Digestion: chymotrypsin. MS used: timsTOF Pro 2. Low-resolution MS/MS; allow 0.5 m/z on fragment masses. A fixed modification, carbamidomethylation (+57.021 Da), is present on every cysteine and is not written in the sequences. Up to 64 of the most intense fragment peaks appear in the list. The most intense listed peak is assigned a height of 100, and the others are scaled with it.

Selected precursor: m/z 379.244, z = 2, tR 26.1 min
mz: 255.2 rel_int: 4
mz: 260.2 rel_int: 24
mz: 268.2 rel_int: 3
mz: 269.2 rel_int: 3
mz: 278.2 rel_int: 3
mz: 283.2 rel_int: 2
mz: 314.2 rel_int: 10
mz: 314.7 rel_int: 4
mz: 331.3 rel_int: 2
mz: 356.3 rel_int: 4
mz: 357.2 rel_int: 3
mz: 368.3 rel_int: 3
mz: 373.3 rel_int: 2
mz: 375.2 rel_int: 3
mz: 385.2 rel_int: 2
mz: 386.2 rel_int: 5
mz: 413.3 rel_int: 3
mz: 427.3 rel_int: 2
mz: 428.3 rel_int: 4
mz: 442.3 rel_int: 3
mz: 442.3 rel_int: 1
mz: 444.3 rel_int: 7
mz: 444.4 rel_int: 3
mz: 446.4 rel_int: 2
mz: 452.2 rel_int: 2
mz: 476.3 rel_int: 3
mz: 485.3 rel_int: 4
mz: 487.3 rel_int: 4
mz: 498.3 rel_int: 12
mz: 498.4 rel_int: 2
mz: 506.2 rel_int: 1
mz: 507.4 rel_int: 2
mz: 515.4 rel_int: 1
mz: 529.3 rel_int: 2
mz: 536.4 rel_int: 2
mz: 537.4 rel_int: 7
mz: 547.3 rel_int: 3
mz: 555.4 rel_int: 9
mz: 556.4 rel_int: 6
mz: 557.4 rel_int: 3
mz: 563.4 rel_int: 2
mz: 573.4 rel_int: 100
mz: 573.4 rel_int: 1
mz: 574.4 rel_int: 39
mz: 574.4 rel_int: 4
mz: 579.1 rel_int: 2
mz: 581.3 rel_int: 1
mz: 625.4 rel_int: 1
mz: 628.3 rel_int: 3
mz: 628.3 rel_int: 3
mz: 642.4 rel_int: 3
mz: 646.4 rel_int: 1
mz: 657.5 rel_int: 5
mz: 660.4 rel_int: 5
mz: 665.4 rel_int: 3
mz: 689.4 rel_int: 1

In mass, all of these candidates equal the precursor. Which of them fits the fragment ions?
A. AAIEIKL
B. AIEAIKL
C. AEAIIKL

B = AIEAIKL.

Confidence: secure
Ion assignments: 260.2 is y2 +KL | 373.3 is y3 +I | 444.3 is y4 +A | 573.4 is y5 +E | 314.2 is b3 +AIE | 498.3 is b5 +AI | 356.3 is y3-NH3 | 427.3 is y4-NH3 | 555.4 is y5-H2O